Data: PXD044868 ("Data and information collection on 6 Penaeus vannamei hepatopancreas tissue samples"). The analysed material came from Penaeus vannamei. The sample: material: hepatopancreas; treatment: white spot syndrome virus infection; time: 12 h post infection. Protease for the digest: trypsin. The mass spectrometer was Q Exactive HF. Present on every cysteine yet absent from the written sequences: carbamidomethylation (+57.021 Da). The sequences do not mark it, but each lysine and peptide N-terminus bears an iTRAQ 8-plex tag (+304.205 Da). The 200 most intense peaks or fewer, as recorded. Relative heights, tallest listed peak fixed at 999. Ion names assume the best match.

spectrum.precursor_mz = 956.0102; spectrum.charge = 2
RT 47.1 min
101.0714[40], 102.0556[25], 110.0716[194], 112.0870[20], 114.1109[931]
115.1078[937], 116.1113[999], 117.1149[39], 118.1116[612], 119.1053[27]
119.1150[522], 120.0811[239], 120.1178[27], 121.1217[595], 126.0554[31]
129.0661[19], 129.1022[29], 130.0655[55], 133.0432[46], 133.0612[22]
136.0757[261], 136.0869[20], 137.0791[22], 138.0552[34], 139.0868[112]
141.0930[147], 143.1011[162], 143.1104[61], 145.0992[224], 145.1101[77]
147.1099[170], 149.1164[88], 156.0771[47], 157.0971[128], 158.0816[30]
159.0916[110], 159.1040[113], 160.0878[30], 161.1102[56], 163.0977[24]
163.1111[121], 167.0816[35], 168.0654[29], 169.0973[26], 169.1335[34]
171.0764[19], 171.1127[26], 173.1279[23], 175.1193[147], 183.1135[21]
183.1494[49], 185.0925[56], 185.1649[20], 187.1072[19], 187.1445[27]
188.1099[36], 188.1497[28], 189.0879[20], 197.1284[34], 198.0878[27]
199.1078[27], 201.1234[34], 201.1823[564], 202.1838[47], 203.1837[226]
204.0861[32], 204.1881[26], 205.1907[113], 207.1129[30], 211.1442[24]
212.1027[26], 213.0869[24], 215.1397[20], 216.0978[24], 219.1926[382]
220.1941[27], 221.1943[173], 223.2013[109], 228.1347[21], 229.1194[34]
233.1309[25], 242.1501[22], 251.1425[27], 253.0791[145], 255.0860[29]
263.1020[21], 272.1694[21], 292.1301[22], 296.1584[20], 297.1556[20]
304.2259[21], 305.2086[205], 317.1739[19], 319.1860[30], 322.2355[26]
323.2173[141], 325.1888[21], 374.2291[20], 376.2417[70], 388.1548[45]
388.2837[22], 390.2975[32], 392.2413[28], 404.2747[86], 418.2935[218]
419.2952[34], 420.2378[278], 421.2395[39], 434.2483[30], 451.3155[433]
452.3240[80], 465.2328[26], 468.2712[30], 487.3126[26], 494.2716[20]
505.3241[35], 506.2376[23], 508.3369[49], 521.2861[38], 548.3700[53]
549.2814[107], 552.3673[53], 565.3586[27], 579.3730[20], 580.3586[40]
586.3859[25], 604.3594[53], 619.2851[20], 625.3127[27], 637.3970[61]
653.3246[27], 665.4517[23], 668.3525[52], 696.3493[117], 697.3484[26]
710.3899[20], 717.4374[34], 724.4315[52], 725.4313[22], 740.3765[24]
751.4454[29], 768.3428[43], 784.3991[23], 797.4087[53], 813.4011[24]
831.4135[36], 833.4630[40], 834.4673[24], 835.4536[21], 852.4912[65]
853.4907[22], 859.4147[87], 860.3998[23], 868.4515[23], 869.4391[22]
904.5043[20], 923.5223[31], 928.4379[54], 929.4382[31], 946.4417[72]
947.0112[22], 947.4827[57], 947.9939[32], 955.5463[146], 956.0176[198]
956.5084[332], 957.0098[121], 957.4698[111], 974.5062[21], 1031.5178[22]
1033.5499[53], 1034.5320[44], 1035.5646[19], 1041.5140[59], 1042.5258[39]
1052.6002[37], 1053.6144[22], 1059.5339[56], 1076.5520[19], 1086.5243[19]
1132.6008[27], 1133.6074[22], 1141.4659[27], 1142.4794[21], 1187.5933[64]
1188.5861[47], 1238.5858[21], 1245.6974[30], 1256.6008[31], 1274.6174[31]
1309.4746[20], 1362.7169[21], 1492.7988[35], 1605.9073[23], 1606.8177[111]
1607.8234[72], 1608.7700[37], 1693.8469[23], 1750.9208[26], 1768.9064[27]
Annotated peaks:
* 451.3155 = y1
* 637.3970 = y2
* 724.4315 = y3
* 852.4912 = y4
* 1052.6002 = y6
* 1362.7169 = y8
* 420.2378 = b1
* 549.2814 = b2
* 696.3493 = b3
* 859.4147 = b4
* 946.4417 = b5
* 1059.5339 = b6
* 1187.5933 = b7
* 1274.6174 = b8
* 835.4536 = y4-17
* 1035.5646 = y6-17
* 928.4379 = b5-18
* 1041.5140 = b6-18
* 1256.6008 = b8-18
* 392.2413 = a1
* 521.2861 = a2
* 668.3525 = a3
* 831.4135 = a4
* 947.0112 = precursor-18(2+)
* 947.4827 = precursor-17(2+)
* 101.0714 = immonium Q
* 102.0556 = immonium E
* 136.0757 = immonium Y
* 159.0916 = immonium W
* 114.1109 = tag reporter
* 115.1078 = tag reporter
* 116.1113 = tag reporter
* 117.1149 = tag reporter
* 118.1116 = tag reporter
* 119.1053 = tag reporter
* 119.1150 = tag reporter
* 120.1178 = tag reporter
* 121.1217 = tag reporter
* 137.0791 = immonium Y M+1
* 421.2395 = b1 M+1
* 697.3484 = b3 M+1
* 725.4313 = y3 M+1
* 853.4907 = y4 M+1
* 929.4382 = b5-18 M+1
* 1042.5258 = b6-18 M+1
Assignment: DEFYSLQSWK [99%]
Chemical formula: C75[13C]14H131N19[15N]2O25
Calculated monoisotopic mass: 1910.0035 Da
Mass error: +1.2 ppm
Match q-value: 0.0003
Organism: Penaeus vannamei
Residues the ladder does not order: none
Probably co-isolated: ISVNDAEVILTK, 2+, precursor 955.57. Ions: b2 505.3241, y2 552.3673, y3 665.4517, b5 833.4630, b6 904.5043, b7 1033.5499, b9 1245.6974